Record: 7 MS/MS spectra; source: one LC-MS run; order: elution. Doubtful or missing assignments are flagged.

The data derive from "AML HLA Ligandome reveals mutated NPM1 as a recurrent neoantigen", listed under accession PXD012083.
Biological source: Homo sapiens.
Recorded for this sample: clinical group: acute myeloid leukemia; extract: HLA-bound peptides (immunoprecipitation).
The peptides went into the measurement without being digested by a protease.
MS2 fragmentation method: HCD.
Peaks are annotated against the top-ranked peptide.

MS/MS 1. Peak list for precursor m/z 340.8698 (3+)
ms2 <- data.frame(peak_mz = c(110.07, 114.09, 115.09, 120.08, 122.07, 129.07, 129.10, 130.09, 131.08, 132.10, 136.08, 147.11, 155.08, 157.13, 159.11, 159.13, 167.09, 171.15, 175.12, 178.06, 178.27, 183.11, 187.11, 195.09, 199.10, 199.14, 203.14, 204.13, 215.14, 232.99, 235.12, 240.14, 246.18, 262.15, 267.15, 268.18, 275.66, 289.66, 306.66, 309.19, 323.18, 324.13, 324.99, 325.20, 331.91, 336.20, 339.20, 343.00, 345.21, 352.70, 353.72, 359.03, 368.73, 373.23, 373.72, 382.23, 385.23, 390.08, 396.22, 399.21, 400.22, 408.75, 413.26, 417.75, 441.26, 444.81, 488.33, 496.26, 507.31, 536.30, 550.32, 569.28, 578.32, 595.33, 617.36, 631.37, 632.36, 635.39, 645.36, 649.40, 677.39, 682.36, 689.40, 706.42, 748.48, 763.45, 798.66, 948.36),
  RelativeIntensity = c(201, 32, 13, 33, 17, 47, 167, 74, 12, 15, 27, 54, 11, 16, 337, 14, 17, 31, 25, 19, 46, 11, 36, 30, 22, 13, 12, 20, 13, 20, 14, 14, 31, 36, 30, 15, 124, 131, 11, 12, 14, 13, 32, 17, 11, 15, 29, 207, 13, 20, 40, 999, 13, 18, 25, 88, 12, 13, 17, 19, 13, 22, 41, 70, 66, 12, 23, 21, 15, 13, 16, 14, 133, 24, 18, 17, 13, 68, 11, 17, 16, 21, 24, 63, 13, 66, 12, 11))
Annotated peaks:
147.11  y1 +K
204.13  y2 +G
488.33  y4 +RK
353.72  y6++ +AF
763.45  y7 +G
382.23  y7++
417.75  y8++ +A
187.11  b2 +SV
129.10  y1-H2O
130.09  y1-NH3
689.40  y6-NH3
373.72  y7-NH3++
240.14  b3-H2O
159.11  a2
120.08  imm(F)
Top hit: SVAGAFRKGK
Posterior probability: 95%

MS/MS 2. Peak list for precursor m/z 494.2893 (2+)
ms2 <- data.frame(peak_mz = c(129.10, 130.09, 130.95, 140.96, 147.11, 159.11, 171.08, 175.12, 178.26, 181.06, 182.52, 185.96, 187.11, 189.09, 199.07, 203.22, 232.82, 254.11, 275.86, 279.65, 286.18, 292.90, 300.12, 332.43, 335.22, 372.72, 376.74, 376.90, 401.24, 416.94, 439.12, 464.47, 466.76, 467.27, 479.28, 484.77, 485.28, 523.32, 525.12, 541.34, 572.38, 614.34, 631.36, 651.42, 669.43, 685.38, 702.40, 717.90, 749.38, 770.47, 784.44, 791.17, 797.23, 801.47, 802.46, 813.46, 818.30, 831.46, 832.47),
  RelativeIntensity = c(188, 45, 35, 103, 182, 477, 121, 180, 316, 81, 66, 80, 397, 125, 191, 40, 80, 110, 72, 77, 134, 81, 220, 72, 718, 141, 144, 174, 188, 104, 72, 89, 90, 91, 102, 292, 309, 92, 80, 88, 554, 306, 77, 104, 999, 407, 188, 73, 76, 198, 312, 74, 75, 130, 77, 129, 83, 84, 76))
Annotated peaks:
175.12  y1 +R
631.36  y6
702.40  y7 +A
801.47  y8 +V
401.24  y8++
187.11  b2 +SV
286.18  b3 +V
813.46  b9
614.34  y6-NH3
685.38  y7-NH3
784.44  y8-NH3
159.11  a2
485.28  parent-H2O++
Top hit: SVVAGGRVSR
Posterior probability: 85%

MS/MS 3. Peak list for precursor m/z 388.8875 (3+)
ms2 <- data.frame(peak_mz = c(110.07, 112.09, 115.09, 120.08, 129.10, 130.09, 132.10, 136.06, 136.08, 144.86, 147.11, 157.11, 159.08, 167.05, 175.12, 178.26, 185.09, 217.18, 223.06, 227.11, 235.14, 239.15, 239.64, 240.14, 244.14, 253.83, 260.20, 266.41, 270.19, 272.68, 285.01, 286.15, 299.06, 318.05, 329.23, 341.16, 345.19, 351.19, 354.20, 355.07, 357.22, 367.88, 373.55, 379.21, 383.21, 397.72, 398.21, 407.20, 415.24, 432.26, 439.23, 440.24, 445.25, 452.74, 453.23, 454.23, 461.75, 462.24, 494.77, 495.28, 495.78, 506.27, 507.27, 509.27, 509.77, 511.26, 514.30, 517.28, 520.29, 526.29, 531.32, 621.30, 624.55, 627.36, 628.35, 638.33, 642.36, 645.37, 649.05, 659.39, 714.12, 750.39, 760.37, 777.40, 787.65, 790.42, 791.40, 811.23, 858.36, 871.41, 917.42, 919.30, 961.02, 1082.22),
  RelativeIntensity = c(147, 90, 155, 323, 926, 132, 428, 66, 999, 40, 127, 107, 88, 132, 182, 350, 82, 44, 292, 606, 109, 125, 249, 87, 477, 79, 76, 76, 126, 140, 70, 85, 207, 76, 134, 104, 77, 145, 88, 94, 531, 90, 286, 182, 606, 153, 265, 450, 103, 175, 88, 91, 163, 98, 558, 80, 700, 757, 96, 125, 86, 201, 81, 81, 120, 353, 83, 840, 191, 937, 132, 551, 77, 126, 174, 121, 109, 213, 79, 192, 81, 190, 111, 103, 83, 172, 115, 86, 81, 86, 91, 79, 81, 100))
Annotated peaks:
132.10  y1 +L
260.20  y2 +K
272.68  y4++ +RQ
659.39  y5 +D
244.14  b2 +SR
407.20  b3 +Y
506.27  b4 +V
621.30  b5 +D
777.40  b6 +R
453.23  b7++ +Q
517.28  b8++ +K
642.36  y5-NH3
452.74  y7-NH3++
227.11  b2-NH3
760.37  b6-NH3
379.21  a3
383.21  parent-NH3+++
112.09  imm(R-NH3)
136.08  imm(Y)
Top hit: SRYVDRQKL
Posterior probability: 98%

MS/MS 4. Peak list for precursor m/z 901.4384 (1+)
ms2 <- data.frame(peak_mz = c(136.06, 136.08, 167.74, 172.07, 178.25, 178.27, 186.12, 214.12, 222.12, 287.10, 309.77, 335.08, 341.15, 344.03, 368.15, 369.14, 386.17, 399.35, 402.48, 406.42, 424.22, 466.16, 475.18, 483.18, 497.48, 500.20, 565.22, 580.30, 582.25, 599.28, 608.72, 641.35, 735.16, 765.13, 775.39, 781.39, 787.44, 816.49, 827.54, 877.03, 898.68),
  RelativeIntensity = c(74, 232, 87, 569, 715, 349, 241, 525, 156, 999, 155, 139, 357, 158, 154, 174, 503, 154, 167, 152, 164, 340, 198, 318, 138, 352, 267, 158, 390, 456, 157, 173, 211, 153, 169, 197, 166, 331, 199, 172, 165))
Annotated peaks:
172.07  b2 +NG
287.10  b3 +D
386.17  b4 +V
500.20  b5 +N
599.28  b6 +V
368.15  b4-H2O
369.14  b4-NH3
483.18  b5-NH3
582.25  b6-NH3
Top hit: NGDVNVNGL
Posterior probability: 90%

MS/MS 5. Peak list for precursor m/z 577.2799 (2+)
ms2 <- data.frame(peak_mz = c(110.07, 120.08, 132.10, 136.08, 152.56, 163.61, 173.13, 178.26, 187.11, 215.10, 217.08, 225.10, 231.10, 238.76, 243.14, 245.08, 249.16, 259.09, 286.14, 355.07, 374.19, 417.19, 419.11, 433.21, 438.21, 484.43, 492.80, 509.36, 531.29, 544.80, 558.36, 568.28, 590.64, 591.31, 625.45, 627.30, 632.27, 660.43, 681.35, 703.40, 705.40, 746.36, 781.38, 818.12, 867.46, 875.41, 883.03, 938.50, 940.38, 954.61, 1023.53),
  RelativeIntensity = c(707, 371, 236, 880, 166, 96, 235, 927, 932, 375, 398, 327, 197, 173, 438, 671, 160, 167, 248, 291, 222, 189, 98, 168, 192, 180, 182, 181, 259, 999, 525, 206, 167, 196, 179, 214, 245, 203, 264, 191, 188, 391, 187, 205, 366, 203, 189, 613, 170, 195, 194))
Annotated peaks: none
Top hit: unassigned

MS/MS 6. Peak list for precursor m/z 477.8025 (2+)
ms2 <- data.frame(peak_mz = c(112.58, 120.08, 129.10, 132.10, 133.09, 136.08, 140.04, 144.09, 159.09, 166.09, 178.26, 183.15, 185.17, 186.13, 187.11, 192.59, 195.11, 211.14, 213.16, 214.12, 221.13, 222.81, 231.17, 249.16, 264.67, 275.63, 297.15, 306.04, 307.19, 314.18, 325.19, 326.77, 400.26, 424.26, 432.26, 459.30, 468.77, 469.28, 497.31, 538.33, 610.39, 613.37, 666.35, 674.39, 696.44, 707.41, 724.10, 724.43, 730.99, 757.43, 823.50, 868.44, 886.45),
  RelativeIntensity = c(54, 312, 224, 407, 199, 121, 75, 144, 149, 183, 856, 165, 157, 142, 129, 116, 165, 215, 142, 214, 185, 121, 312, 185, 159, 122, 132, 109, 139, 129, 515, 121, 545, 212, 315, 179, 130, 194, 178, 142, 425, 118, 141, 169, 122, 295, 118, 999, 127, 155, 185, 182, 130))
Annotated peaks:
132.10  y1 +L
231.17  y2 +V
400.26  b4
497.31  b5 +P
249.16  b5++
610.39  b6 +L
724.43  b7 +N
823.50  b8 +V
213.16  y2-H2O
707.41  b7-NH3
696.44  a7
424.26  int. PLNV
Top hit: KTGIPLNVL
Posterior probability: 90%

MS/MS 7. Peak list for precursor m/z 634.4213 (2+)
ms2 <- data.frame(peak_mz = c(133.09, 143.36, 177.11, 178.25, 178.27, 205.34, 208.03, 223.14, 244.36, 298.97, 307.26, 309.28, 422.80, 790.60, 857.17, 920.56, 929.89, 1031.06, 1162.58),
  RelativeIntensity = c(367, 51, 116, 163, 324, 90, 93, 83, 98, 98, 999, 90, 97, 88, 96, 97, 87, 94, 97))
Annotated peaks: none
Top hit: unassigned